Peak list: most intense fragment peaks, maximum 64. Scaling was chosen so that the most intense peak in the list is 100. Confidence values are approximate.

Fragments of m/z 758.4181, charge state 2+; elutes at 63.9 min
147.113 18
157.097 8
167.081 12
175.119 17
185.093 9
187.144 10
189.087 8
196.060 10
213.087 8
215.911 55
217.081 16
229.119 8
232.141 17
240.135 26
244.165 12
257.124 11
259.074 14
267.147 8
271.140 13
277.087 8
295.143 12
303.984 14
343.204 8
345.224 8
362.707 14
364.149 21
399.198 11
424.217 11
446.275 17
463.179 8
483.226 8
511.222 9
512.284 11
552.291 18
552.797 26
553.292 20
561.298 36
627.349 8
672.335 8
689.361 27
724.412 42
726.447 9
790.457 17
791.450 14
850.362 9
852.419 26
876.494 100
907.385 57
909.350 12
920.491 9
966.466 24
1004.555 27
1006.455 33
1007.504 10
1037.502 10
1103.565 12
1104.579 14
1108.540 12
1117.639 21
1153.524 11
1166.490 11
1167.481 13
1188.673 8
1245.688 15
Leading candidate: AAQGALQPSLYQIR
Certainty: good
Formula: C67H110N20O20
Calculated monoisotopic mass: 1514.8205 Da
Mass error: +0.7 ppm
Intensity explained: 22%
From protein: FLII actin remodeling protein (FLII, A0AAA9TV36)
Protein positions: 1034-1047
Taxon: Bos taurus
Identified fragments: y_1 175.12 | int. AQG 257.12 | b_3 271.14 | b_5 399.20 | b_6 512.28 | y_7 876.49 | b_10-NH3 920.49 | y_8 1004.56 | y_9 1117.64 | y_10 1188.67 | y_11 1245.69
Probable second peptide in the scan: TDFFVGGEEGMAEK (2+), giving y_1 147.11 | b_2 217.08 | b_3 364.15 | b_4 511.22 | y_8 850.36 | y_9 907.39 | y_10 1006.46 | y_11 1153.52

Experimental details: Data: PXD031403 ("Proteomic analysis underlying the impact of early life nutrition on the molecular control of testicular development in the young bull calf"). Sampled organism(s): Bos taurus. Proteolytic enzyme: trypsin. The mass spectrometer used was Q Exactive, with HCD as the fragmentation method.